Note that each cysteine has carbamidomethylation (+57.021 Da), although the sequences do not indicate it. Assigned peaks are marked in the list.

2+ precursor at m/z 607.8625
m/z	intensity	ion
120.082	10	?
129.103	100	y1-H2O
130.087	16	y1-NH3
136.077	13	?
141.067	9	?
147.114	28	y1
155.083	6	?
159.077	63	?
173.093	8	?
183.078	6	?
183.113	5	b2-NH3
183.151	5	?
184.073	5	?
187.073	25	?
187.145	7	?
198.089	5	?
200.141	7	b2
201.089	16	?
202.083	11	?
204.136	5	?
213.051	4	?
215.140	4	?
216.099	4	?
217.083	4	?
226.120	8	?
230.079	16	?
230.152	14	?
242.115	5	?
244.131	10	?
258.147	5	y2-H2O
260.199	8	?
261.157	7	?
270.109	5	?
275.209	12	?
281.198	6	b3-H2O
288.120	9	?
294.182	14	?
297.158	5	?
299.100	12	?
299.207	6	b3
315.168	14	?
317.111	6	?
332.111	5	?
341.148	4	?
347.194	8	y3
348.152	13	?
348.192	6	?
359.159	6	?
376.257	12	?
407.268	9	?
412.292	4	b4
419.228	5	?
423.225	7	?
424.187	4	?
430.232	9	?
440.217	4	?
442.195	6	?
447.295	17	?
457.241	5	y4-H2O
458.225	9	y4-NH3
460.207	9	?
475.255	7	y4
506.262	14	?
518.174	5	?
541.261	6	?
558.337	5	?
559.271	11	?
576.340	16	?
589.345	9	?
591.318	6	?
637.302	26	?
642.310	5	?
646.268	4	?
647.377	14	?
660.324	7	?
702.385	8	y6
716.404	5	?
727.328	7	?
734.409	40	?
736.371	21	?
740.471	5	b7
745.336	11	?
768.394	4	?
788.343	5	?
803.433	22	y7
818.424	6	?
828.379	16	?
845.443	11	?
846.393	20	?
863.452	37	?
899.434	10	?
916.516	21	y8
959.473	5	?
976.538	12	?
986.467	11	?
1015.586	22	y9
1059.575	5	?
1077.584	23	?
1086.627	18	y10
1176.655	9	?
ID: KAVLTNIQAEK (99%)
Modifications: none
Chemical formula: C53H95N15O17
Theoretical neutral mass: 1213.7030 Da
Backbone bonds with an ion: 8 of 10
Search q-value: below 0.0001
Order not shown by the fragments: N6-I7, A9-E10

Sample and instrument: Organism of origin: Arabidopsis thaliana. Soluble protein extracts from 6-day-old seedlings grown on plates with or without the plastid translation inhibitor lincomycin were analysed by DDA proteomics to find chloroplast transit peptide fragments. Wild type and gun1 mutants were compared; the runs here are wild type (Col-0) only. Sample details: strain: Col-0; genotype: wild type; material: seedlings (cotyledons); treatment: lincomycin; time: 6 days after sowing; extract: soluble protein fraction. The digesting enzyme was trypsin. The instrument was Q Exactive.